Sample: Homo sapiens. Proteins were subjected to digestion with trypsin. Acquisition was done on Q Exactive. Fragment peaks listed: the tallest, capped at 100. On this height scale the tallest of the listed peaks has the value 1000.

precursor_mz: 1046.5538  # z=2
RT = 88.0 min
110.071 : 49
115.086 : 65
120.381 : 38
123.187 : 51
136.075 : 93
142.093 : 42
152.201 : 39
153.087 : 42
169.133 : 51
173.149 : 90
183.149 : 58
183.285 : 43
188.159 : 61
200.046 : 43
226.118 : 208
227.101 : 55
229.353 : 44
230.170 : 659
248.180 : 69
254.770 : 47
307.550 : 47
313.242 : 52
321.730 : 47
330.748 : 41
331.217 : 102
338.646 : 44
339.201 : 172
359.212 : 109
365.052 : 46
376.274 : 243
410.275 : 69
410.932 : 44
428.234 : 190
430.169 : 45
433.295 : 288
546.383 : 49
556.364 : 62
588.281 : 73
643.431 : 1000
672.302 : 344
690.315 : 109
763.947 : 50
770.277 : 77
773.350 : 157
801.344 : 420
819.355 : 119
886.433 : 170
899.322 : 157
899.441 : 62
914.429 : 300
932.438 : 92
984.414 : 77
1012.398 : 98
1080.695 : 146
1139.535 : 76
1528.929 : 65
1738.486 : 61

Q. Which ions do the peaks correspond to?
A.
m/z 376.274: y1 +K[TMT6plex]
m/z 433.295: y2 +G
m/z 546.383: y3 +I
m/z 643.431: y4 +P
m/z 1080.695: y8
m/z 359.212: b1 +[TMT6plex]-E
m/z 770.277: b4 +S[Phospho]ED
m/z 899.322: b5 +E
m/z 1012.398: b6 +I
m/z 428.234: b2-98
m/z 672.302: b4-98
m/z 801.344: b5-98
m/z 914.429: b6-98
m/z 1139.535: b8-98
m/z 331.217: a1
m/z 984.414: a6
m/z 226.118: int PQ
m/z 339.201: int IPQ
m/z 230.170: whole tag

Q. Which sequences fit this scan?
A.
1. [TMT6plex]-ES[Phospho]EDEIPQLVPIGK[TMT6plex]: 99%

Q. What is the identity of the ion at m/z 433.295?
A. m/z: 433.295 | Ion: y2 | Description: the last 2 residues (GK), charge 1+

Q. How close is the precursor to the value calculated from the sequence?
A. Calculated m/z: 1046.5526; error: +1.1 ppm.

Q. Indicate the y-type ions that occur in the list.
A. y1, y2, y3, y4 and y8.